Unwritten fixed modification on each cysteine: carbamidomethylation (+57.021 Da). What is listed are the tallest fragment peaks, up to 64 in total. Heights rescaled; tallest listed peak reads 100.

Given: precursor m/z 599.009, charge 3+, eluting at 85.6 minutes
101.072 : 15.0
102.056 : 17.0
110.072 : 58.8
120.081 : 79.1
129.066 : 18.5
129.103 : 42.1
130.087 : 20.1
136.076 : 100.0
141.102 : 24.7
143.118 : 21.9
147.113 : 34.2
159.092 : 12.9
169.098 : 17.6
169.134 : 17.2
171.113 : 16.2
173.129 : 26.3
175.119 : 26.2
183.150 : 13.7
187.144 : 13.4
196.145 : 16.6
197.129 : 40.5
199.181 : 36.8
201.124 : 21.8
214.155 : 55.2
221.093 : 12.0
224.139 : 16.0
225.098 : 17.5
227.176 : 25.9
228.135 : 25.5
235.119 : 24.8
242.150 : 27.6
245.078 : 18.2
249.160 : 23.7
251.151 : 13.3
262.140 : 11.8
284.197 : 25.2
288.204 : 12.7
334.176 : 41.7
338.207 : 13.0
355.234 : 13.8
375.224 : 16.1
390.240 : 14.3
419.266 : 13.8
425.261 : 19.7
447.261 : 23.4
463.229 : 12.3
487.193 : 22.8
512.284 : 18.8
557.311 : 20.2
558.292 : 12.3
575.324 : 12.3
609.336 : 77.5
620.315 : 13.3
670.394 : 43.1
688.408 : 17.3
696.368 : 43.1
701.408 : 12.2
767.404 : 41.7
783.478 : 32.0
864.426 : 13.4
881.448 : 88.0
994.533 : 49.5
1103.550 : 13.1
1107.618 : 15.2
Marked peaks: 147.113 is y1; 262.140 is y2; 375.224 is y3; 512.284 is y4; 609.336 is y5; 696.368 is y6; 767.404 is y7; 881.448 is y8; 994.533 is y9; 1107.618 is y10; 242.150 is b2; 355.234 is b3; 575.324 is b5; 688.408 is b6; 129.103 is y1-H2O; 130.087 is y1-NH3; 864.426 is y8-NH3; 224.139 is b2-H2O; 338.207 is b3-NH3; 557.311 is b5-H2O; 558.292 is b5-NH3; 670.394 is b6-H2O; 783.478 is b7-H2O; 101.072 is a1; 214.155 is a2; 143.118 is int(GL-CO); 171.113 is int(GL); 199.181 is int(II-CO); 221.093 is int(YG); 227.176 is int(II); 228.135 is int(LN); 235.119 is int(PH); 251.151 is int(HL); 284.197 is int(GLL); 334.176 is int(IYG); 390.240 is int(IIY); 447.261 is int(IIYG); 463.229 is int(PHLD); 110.072 is imm H; 136.076 is imm Y
Best match: QIIYGLLLNASPHLDK, probability 99%
PTMs: none
Chemical formula: C83H135N21O23
Monoisotopic mass: 1794.0040 Da
Matched intensity: 70%
Bonds covered: 13 of 15
From protein: Single-strand DNA endonuclease ASTE1 (ASTE1, Q2TB18)
Protein positions: 374-389
Measured neutral mass: 1794.005 Da
Residues whose order the peaks leave open: Q1-I2, Y4-G5
Likely co-fragmented peptide: HSFDPFADASKGDDLLPAGTEDYIHIR (5+, m/z 598.29): 175.119 is y1; 225.098 is b2; 288.204 is y2; 425.261 is y3; 487.193 is b4; 701.408 is y5; 1103.550 is y9

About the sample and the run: The sample under study is from Homo sapiens. The peptides come from proteins digested with trypsin. Fragmentation | HCD.